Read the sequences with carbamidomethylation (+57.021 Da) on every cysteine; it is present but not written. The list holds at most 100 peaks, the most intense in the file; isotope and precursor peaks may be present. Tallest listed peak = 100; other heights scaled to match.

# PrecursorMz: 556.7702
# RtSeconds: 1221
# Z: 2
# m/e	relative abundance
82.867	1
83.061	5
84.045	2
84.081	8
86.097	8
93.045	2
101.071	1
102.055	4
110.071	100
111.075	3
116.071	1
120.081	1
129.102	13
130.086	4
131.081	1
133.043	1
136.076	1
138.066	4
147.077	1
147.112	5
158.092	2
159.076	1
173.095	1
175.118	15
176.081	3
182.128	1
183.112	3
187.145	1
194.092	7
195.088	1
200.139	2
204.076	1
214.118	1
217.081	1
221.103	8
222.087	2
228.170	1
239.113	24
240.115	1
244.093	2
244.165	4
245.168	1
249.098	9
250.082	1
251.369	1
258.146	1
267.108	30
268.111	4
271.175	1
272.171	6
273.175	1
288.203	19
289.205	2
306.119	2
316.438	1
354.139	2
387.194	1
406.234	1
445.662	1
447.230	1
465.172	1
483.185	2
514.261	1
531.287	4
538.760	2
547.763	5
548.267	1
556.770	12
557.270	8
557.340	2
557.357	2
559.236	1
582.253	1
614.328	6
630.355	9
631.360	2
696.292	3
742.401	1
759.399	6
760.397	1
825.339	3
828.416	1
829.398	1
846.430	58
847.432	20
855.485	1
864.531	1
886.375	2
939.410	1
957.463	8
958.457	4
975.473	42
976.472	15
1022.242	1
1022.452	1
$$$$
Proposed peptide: HESEVNELR
How sure: 99%
PTMs: none | Elemental formula: C45H73N15O18 | Error: +0.0 ppm | Explained intensity: 77% | Cleavages seen: 8 of 8 | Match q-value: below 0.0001 | Protein match: Formin-like protein 1,Formin-like protein 2,Formin-like protein,Formin-like protein 3 (MEDL_46548, A0A8S3TRM0) | Location: 519-527 | Taxon: Mytilus edulis | Neutral mass: 1111.526 Da | Residues whose order the peaks leave open: none
Peak labels: y1 +R 175.118; y2 +L 288.203; y4 +NE 531.287; y5 +V 630.355; y6 +E 759.399; y7 +S 846.430; y8 +E 975.473; b2 +HE 267.108; b3 +S 354.139; b4 +E 483.185; b5 +V 582.253; b6 +N 696.292; b7 +E 825.339; y1-NH3 158.092; y2-NH3 271.175; y4-NH3 514.261; y7-H2O 828.416; y7-NH3 829.398; y8-H2O 957.463; b2-H2O 249.098; b4-H2O 465.172; a2 239.113; parent-H2O 2+ 547.763; parent 2+ 556.770; internal VN 214.118; internal ES 217.081; internal NE 244.093; immonium E-H2O 84.045; immonium L/I 86.097; immonium E 102.055; immonium H 110.071; immonium H iso1 111.075; a2 iso1 240.115; b2 iso1 268.111; y2 iso1 289.205; parent-H2O 2+ iso1 548.267; parent 2+ iso1 557.270; y5 iso1 631.360; y6 iso1 760.397; y7 iso1 847.432; y8 iso1 976.472

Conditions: This sample is of Mytilus edulis origin. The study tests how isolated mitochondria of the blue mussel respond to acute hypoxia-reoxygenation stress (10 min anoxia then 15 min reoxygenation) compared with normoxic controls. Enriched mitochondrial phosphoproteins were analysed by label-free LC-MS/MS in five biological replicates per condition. Sample details: material: digestive gland mitochondria; extract: phosphoprotein enrichment; treatment: normoxic control. The digesting enzyme was trypsin. Instrument for these spectra: Q Exactive.